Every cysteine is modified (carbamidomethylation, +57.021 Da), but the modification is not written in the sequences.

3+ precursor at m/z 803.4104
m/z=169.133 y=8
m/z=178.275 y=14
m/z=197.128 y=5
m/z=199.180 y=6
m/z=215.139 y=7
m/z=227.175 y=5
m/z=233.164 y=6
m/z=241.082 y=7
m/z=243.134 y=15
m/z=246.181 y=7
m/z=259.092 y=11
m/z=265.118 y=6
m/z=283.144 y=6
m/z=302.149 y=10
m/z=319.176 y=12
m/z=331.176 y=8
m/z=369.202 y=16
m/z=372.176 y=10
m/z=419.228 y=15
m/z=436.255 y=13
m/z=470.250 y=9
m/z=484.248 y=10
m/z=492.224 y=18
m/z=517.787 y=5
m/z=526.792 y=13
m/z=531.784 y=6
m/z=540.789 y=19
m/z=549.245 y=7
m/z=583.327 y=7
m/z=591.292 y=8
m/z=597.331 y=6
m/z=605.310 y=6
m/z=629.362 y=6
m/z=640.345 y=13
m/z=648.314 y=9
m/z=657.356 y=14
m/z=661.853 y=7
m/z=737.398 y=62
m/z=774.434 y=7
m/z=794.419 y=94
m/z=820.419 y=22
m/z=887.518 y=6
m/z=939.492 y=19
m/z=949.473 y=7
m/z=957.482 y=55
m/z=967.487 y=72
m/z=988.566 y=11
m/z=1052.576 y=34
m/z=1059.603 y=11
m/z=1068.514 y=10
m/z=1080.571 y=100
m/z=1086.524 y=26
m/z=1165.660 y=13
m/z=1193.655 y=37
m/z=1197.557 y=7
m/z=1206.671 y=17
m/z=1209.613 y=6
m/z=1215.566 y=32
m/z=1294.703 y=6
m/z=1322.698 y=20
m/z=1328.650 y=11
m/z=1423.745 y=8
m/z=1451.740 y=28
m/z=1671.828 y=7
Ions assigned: none
Peptide: not identified

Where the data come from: The peptides result from digestion with trypsin. Which instrument? Orbitrap Fusion Lumos.